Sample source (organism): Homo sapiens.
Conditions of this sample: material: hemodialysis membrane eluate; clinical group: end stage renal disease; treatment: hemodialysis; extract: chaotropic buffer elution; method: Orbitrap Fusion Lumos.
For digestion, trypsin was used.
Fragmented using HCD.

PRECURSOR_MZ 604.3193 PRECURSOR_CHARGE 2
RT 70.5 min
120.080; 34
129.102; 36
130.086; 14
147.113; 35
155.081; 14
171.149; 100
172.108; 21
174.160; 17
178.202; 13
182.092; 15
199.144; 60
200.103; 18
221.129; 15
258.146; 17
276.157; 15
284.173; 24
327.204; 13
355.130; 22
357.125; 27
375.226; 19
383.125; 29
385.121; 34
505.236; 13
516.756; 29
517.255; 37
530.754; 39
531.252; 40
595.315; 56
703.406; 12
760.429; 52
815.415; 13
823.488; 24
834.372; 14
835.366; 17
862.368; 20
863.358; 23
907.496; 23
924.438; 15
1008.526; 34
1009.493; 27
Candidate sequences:
1. QATFGTQVVEK	0.99
Modified residues: none
Formula: C53H86N14O18
Explained intensity: 41%
Bonds covered: 7 of 10
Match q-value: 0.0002
From protein: Complement C3 (C3, P01024)
Location: 109-119
Organism: Homo sapiens
Measured neutral mass: 1206.624 Da
Specificity: one end was not made by the enzyme
Residues the ladder does not order: Q1-A2, T6-V8
Ion assignments: parent-H2O++ 595.32; y7 760.43; y1-H2O 129.10; y1 147.11; y9 1008.53; immonium F 120.08; y8 907.50; a2 172.11; y3 375.23; b2 200.10; y2-H2O 258.15; y2 276.16; b2-H2O 182.09; y1-NH3 130.09; b8-H2O 815.42; b5 505.24; QVV internal 327.20; y6 703.41